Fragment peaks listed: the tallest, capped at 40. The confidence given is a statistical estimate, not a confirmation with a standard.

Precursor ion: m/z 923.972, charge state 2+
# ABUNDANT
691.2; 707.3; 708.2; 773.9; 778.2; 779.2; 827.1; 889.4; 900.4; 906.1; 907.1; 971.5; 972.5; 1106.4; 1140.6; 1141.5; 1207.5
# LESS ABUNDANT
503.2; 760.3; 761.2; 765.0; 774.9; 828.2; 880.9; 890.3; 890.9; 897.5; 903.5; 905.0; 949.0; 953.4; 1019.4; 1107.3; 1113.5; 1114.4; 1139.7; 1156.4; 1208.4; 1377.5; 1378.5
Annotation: 503.2 is y4; 691.2 is y6; 778.2 is y7; 906.1 is y8; 1019.4 is y9; 1106.4 is y10; 1207.5 is y11; 1377.5 is y13; 1156.4 is b12; 761.2 is y7-NH3; 779.2 is y7 isotope; 907.1 is y8 isotope; 1107.3 is y10 isotope; 1208.4 is y11 isotope; 1378.5 is y13 isotope
Interpretation: GLEAVGLTSLQSGMDNVR (prob. 75%); alternatively GLAEVGLTSLQSGMDNVR (prob. 20%)
Measured neutral mass: 1845.929 Da

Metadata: Proteins were cut into peptides with trypsin. Tandem mass spectra were obtained by CID. Fragment tolerance: 0.5 m/z.